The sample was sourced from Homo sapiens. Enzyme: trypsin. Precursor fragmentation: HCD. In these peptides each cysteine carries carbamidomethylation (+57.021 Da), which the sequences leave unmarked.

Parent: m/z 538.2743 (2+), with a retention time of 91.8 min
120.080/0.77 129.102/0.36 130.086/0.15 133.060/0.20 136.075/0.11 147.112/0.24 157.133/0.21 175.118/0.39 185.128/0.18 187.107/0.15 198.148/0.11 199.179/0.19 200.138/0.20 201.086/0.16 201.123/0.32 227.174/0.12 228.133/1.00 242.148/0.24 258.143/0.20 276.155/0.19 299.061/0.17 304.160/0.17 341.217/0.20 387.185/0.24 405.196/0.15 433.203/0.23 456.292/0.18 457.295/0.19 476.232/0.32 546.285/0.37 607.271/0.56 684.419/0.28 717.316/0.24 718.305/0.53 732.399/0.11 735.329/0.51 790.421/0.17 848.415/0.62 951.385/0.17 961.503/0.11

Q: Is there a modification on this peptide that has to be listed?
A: Yes. To be listed: carbamylation on the N-terminus.

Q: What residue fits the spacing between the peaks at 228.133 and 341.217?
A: Observed 113.084, residue mass 113.084, matched to leucine or isoleucine (L/I).

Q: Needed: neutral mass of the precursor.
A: From (m/z − 1.00728) × 2 we get 1074.534 Da.

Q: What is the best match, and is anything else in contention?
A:
* (carb)-ALLQMAEEK [confident]

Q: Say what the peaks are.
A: 129.102 [y1-H2O+], 130.086 [y1-NH3+], 147.112 [y1+], 199.179 [LL-CO internal], 200.138 [a2+], 201.086 [AE internal], 227.174 [LL internal], 228.133 [b2+], 242.148 [LQ internal], 258.143 [y2-H2O+], 276.155 [y2+], 341.217 [b3+], 387.185 [y3-H2O+], 405.196 [y3+], 476.232 [y4+], 607.271 [y5+], 717.316 [y6-H2O+], 718.305 [y6-NH3+], 735.329 [y6+], 848.415 [y7+], 961.503 [y8+]

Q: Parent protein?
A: Gamma-taxilin (TXLNG, Q9NUQ3), residues 409 to 417.

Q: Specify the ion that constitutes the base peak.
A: The m/z 228.133 peak is b2+, meaning the first 2 residues (AL), charge 1+.

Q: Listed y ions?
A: y1, y2, y3, y4, y5, y6, y7 and y8.

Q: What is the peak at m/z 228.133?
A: m/z 228.133 is identified as b2+, representing the first 2 residues (AL), charge 1+.